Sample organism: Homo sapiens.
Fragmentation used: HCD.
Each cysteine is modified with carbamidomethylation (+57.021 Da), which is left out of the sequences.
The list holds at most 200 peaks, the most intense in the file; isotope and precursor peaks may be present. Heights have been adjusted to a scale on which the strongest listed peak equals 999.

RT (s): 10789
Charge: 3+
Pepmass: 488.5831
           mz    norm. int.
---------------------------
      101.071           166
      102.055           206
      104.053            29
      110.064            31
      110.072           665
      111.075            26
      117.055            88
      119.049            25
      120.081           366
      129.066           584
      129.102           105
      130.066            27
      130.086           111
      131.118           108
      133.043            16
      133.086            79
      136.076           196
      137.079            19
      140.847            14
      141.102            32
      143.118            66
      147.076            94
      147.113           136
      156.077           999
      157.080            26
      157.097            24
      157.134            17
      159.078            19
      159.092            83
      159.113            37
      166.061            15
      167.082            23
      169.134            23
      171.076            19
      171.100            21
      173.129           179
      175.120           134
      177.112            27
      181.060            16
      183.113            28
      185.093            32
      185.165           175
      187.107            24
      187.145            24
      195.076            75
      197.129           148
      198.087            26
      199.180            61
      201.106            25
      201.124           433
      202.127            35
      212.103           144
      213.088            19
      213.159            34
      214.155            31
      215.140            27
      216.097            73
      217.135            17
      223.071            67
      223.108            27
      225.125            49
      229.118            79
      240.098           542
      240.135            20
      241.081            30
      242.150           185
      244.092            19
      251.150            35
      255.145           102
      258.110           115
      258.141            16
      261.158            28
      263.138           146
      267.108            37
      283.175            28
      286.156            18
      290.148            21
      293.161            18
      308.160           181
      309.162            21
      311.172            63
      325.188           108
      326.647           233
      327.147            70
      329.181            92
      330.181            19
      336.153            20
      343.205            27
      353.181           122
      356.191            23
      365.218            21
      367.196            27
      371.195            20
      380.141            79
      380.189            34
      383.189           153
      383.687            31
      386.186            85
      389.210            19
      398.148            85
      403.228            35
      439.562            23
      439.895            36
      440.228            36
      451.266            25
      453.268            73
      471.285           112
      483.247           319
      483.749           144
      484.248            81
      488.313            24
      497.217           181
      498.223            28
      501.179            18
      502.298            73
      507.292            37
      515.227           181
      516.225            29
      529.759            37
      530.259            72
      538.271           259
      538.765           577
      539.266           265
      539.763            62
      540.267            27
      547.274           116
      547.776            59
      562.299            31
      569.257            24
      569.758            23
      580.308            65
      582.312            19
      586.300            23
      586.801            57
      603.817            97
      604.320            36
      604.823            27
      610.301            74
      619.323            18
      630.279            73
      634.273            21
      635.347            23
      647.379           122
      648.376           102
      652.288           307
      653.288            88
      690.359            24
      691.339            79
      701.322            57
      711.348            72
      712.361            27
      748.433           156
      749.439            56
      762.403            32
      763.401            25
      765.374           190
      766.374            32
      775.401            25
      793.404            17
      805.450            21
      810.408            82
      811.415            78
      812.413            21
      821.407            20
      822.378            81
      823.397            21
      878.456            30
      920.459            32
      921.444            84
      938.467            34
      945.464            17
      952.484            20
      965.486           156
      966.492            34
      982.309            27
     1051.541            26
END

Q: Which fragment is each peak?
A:
y1 156.077
y2 255.145
y3 386.186
y4 515.227
y5 652.288
y5++ 326.647
y6 765.374
y6++ 383.189
y7 878.456
y8 965.486
y8++ 483.247
y9++ 547.274
y10++ 603.817
b2 258.110
b3 371.195
y4-H2O 497.217
y5-H2O 634.273
y9-H2O++ 538.271
y9-NH3++ 538.765
b2-H2O 240.098
b2-NH3 241.081
b3-H2O 353.181
b5-NH3 569.257
a1 102.055
int. SL-CO 173.129
int. SL-H2O 183.113
int. QS-H2O 198.087
int. SL 201.124
int. QI-CO 214.155
int. QS 216.097
int. QI 242.150
int. LH 251.150
int. HE 267.108
int. IQS-H2O 311.172
int. IQS 329.181
int. HEM-H2O 380.141
int. HEM 398.148
int. SLLH 451.266
imm(Q) 101.071
imm(M) 104.053
imm(H) 110.072
imm(H) M+1 111.075
y1 M+1 157.080
int. SL M+1 202.127
y5++ M+1 327.147
int. IQS M+1 330.181
y6++ M+1 383.687
y8++ M+1 483.749
y8++ M+2 484.248
y4-H2O M+1 498.223
y9-NH3++ M+1 539.266
y9-NH3++ M+2 539.763
y9-NH3++ M+3 540.267
y9++ M+1 547.776
y10++ M+1 604.320
y10++ M+2 604.823
y5 M+1 653.288
y6 M+1 766.374
y8 M+1 966.492

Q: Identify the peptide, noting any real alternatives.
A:
1. EQIQSLLHEMVH | near certain

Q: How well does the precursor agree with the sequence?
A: The m/z calculates to 488.5819, so the error is +2.5 ppm.

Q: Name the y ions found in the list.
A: y1, y2, y3, y4, y5, y6, y7, y8, y9 and y10.

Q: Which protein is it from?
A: Aspartyl/asparaginyl beta-hydroxylase (ASPH, Q12797), residues 149 to 160.

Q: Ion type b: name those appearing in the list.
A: b2 and b3.